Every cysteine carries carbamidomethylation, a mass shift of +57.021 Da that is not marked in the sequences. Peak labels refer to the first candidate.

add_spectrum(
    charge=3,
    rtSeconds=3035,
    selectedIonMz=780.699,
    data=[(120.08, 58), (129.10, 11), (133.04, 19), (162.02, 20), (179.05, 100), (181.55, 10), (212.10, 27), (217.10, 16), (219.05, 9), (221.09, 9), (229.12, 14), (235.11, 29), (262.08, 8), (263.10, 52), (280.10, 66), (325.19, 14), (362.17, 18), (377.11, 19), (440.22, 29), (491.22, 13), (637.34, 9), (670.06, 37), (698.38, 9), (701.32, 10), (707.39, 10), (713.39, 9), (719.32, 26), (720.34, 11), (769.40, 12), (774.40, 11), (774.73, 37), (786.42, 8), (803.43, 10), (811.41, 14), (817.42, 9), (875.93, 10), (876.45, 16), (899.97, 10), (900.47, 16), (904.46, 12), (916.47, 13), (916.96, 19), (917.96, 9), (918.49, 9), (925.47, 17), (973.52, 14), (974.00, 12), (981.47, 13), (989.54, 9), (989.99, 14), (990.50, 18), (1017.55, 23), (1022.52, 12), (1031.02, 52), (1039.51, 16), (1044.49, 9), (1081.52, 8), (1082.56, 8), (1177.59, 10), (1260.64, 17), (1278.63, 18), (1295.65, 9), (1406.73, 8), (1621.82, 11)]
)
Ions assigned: 179.05 y(1), 280.10 y(2), 120.08 imm. F, 1031.02 b(18)^2+, 263.10 b(2), 440.22 int PNLD, 235.11 a(2), 719.32 y(6), 1017.55 b(9), 916.96 b(16)^2+, 377.11 y(3)-H2O, 990.50 y(17)^2+ iso1, 362.17 b(3), 1278.63 b(11), 1260.64 b(11)-H2O, 925.47 y(16)^2+, 1039.51 y(18)^2+, 811.41 b(14)^2+, 973.52 b(17)^2+, 325.19 int PNL, 229.12 int VE, 989.99 y(17)^2+, 491.22 b(4), 981.47 y(17)-NH3^2+, 904.46 b(8), 1022.52 b(18)-NH3^2+, 1621.82 b(14), 875.93 y(15)^2+, 803.43 b(7), 1177.59 b(10), 1044.49 y(9)-H2O, 262.08 y(2)-H2O, 1406.73 b(12)
Putative peptide: FDVEVGRTICTKSQPNLDTC
Est. probability: 0.99
Elemental formula: C97H158N28O35S2 | Backbone bonds with an ion: 15 of 19 | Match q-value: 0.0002 | Observed mass: 2339.075 Da | Order taken from the database: F1-D2, G6-R7, S13-Q14, P15-N16

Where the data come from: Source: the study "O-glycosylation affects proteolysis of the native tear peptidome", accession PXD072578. The sample is from Homo sapiens. Experimental condition: material: tear fluid; extract: endogenous peptides (10 kDa filtrate). Note that the peptides were measured with no protease digestion. Fragment spectra were generated by HCD and measured on Orbitrap Eclipse.